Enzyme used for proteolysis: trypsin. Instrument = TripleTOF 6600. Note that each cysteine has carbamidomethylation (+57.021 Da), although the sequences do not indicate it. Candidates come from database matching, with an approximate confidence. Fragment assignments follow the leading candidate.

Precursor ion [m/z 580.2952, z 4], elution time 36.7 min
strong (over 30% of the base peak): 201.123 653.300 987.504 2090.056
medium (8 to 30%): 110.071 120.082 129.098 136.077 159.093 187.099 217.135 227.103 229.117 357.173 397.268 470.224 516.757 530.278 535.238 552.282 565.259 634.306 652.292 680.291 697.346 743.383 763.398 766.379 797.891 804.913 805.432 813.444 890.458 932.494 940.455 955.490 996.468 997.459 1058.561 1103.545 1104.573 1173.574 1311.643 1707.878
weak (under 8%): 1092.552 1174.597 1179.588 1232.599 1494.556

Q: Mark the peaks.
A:
ion	m/z
a(2)	201.123
y(8)	987.504
y(19)	2090.056
y(6)	743.383
y(7)	890.458
b(2)	229.117
y(19)^3	697.346
y(15)	1707.878
imm. H	110.071
imm. F	120.082
internal-PE	227.103
b(10)^2	516.757
y(9)	1058.561
y(14)^2	797.891
y(17)^2	932.494
y(10)	1173.574

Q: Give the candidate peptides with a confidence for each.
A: DLPEGVIHGNLDAPFSQMLHK
Probability: 0.99

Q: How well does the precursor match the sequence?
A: Calc. m/z 580.2954, error -0.3 ppm.

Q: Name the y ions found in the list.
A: y6, y7, y8, y9, y10, y14, y15, y17 and y19.